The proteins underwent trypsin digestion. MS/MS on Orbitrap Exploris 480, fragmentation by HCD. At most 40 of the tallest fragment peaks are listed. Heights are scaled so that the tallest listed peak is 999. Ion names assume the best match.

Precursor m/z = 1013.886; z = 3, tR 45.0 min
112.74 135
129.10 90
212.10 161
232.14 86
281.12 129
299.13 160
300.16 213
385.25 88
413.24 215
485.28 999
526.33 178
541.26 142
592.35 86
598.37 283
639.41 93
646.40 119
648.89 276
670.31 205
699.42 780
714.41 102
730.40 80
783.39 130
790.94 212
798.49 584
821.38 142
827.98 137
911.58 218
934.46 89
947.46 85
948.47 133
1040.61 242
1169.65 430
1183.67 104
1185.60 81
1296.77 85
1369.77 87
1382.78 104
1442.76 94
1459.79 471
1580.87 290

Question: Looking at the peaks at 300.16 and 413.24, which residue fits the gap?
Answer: Difference 113.08, in line with leucine or isoleucine (L/I) (residue mass 113.08).

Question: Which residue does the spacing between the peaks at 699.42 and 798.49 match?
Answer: Observed 99.07, residue mass 99.07, matched to valine (V).

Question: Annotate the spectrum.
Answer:
485.28,y5
699.42,y7
798.49,y8
1459.79,b13
1169.65,y11
1580.87,y15
598.37,y6
1040.61,y10
911.58,y9
413.24,b4
300.16,b3
790.94,y15²⁺
670.31,internal-PNSIEE
526.33,b5
212.10,internal-PN
299.13,internal-PNS
541.26,internal-PNSIE
281.12,internal-PNS-H2O
1442.76,b13-NH3
639.41,b6
385.25,a4
1369.77,y13
232.14,y2
730.40,b13²⁺

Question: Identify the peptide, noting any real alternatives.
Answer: LGEILIDKYNSNVPNSIEELVTLPGVGR
Match confidence: 0.99
Other contenders: -

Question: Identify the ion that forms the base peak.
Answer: Identity of m/z 485.28: y5 - the last 5 residues (PGVGR), charge 1+.

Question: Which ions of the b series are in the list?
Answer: b3, b4, b5, b6 and b13.